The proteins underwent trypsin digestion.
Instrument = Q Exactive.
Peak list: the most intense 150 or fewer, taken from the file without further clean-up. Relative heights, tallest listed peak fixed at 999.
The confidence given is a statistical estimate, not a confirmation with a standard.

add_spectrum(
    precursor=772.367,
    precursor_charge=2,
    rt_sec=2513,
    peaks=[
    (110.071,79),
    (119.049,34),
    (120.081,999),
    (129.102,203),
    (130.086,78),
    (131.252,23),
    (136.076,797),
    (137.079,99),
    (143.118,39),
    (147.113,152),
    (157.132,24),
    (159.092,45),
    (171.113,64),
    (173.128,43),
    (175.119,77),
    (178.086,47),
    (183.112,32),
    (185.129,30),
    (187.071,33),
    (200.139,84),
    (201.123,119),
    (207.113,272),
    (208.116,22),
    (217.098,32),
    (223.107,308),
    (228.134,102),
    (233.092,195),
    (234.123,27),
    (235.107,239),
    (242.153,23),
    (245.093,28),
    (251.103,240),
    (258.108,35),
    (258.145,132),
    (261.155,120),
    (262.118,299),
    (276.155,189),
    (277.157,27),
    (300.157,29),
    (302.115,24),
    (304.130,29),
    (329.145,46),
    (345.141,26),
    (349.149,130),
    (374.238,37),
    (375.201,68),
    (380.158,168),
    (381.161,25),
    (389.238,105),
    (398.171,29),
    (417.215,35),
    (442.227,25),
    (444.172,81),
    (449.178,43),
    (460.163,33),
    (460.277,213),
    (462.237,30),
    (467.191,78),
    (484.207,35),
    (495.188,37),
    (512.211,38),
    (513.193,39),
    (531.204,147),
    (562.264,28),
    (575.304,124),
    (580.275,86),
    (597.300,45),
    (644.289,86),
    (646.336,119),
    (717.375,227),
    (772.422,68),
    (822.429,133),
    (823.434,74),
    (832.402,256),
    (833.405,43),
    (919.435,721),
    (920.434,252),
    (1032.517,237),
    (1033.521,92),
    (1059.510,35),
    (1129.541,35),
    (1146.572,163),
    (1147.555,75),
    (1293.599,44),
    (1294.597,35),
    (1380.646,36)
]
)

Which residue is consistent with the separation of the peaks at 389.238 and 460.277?
A difference of 71.039 is observed; it matches alanine (A), residue mass 71.037.

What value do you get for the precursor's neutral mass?
By the relation M = (m/z − 1.00728) × 2, M is 1542.719 Da.

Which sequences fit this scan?
YSFNLSDAADAIEK (very high)

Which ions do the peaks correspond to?
m/z 120.081: F immonium
m/z 136.076: Y immonium
m/z 919.435: y_9+
m/z 223.107: a_2+
m/z 262.118: int. FN
m/z 207.113: int. SF-CO
m/z 832.402: y_8+
m/z 920.434: y_9+ isotope
m/z 251.103: b_2+
m/z 235.107: int. SF
m/z 1032.517: y_10+
m/z 717.375: y_7+
m/z 460.277: y_4+
m/z 129.102: y_1-H2O+
m/z 233.092: b_2-H2O+
m/z 276.155: y_2+
m/z 380.158: b_3-H2O+
m/z 1146.572: y_11+
m/z 147.113: y_1+
m/z 258.145: y_2-H2O+
m/z 349.149: int. SFN
m/z 575.304: y_5+
m/z 646.336: y_6+
m/z 201.123: int. LS
m/z 389.238: y_3+
m/z 228.134: int. NL
m/z 137.079: Y immonium isotope
m/z 1033.521: y_10+ isotope
m/z 200.139: int. NL-CO
m/z 130.086: y_1-NH3+
m/z 375.201: int. FNL
m/z 329.145: int. AADA
m/z 173.128: int. LS-CO
m/z 833.405: y_8+ isotope
m/z 512.211: b_4+
m/z 495.188: b_4-NH3+
m/z 1380.646: y_13+
m/z 258.108: int. DAA
m/z 1129.541: y_11-NH3+
m/z 187.071: int. DA
m/z 183.112: int. LS-H2O
m/z 217.098: int. SF-H2O
m/z 185.129: int. AI
m/z 398.171: b_3+
m/z 300.157: int. DAI
m/z 277.157: y_2+ isotope
m/z 234.123: int. FN-CO
m/z 345.141: int. SDAA
m/z 381.161: b_3-H2O+ isotope
m/z 157.132: int. AI-CO
m/z 208.116: int. SF-CO isotope

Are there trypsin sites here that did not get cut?
It has none.

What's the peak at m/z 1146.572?
It is y_11+ at m/z 1146.572: the last 11 residues (NLSDAADAIEK), charge 1+.